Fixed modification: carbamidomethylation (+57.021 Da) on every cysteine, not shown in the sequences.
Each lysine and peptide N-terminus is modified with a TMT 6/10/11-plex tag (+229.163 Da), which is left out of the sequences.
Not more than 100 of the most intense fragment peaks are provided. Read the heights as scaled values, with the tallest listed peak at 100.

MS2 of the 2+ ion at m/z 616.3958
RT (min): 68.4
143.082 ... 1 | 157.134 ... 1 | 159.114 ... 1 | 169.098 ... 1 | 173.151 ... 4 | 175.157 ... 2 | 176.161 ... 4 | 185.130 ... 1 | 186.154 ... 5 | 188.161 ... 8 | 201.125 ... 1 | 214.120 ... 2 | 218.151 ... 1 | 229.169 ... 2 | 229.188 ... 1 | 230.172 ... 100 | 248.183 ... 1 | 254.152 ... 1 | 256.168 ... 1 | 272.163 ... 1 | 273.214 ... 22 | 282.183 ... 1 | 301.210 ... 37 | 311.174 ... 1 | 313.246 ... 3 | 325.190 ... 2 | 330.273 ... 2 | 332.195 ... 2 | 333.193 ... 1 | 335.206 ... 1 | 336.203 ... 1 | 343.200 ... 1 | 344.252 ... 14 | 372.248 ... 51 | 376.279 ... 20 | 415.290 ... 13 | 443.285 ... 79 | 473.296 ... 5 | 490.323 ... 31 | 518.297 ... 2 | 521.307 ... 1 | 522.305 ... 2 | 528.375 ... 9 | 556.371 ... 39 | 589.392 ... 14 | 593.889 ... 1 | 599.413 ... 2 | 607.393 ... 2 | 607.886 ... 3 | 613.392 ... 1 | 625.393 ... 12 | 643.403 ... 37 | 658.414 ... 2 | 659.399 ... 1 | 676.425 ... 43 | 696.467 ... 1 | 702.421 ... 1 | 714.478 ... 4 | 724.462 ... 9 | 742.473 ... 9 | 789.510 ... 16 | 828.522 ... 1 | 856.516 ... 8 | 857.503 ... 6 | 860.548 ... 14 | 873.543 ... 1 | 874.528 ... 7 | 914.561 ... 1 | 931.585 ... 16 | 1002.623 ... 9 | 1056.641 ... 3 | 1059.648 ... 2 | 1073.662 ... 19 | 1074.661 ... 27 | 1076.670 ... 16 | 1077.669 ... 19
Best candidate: AAAISVNK (0.99)
Modified residues: only the fixed ones
Formula: C49[13C]8H100N12[15N]2O15
Theoretical neutral mass: 1230.7702 Da
Precursor error: +5.6 ppm
Backbone bonds with an ion: 7 of 7
Source protein: Short-chain dehydrogenase/reductase SDR (Dhaf_3341, B8G2K9)
Taxon: Desulfitobacterium hafniense
Precursor neutral mass: 1230.777 Da
Peak identities: internal AA 143.08; internal AI-28 157.13; internal AI 185.13; internal IS 201.13; internal VN 214.12; cleaved tag 230.17; internal AIS-18 254.15; internal AAI 256.17; internal AIS 272.16; a_1 273.21; b_1 301.21; internal AAIS 343.20; a_2 344.25; b_2 372.25; y_1 376.28; a_3 415.29; b_3 443.29; y_2-17 473.30; y_2 490.32; a_4 528.38; b_4 556.37; y_3 589.39; precursor-18^2 607.39; precursor-17^2 607.89; b_5-18 625.39; b_5 643.40; y_4-18 658.41; y_4-17 659.40; y_4 676.43; a_6 714.48; b_6-18 724.46; b_6 742.47; y_5 789.51; a_7 828.52; b_7 856.52; y_6 860.55; y_7-17 914.56; y_7 931.59

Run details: Origin (species): Desulfitobacterium hafniense DCB-2. Experimental condition: strain: DCB-2; material: cells; extract: OFF-Gel peptide fraction; fraction: 12. The digesting enzyme was trypsin. Acquisition details: instrument Orbitrap Fusion Lumos, fragmentation HCD.